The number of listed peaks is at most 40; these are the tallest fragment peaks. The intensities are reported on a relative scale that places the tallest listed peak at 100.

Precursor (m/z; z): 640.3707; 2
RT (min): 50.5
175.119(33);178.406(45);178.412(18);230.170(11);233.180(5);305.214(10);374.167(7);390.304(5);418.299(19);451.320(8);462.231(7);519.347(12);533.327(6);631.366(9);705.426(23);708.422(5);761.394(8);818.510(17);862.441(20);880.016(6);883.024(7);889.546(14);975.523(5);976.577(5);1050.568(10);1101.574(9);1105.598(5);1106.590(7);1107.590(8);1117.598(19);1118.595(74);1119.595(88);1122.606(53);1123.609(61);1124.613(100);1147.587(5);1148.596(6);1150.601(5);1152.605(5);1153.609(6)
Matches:
1. (+304.21)-LTWLASER (confident)
Modified residues: a TMTpro tag on the N-terminus
Mass error: +0.9 ppm
Matched intensity: 25%
Backbone bonds with an ion: 7 of 7
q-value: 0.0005
Source protein: GON-4-like protein (GON4L, Q3T8J9)
Residues: 1497-1504
Taxon: Homo sapiens
Neutral mass: 1278.727 Da
Peaks accounted for:
m/z 175.119: y1+
m/z 305.214: cleaved tag
m/z 374.167: y3-NH3+
m/z 390.304: a1+
m/z 418.299: b1+
m/z 462.231: y4+
m/z 519.347: b2+
m/z 631.366: prec-H2O++
m/z 705.426: b3+
m/z 761.394: y6+
m/z 818.510: b4+
m/z 862.441: y7+
m/z 889.546: b5+
m/z 976.577: b6+

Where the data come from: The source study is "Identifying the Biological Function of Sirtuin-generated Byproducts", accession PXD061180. Sample source (organism): Homo sapiens. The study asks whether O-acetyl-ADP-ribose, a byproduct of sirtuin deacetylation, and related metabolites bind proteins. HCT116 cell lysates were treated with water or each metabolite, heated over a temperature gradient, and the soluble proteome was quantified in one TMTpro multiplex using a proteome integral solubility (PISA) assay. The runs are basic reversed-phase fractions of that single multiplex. Sample details: strain: HCT116; material: cell lysate; extract: soluble fraction after 48-58 °C heat gradient; multiplexed treatments: water control, O-acetyl-ADP-ribose, ADP-ribose, nicotinamide, NAD, AMP (1 mM each). Enzyme: trypsin. Fragmentation by HCD; spectra measured on Orbitrap Fusion Lumos.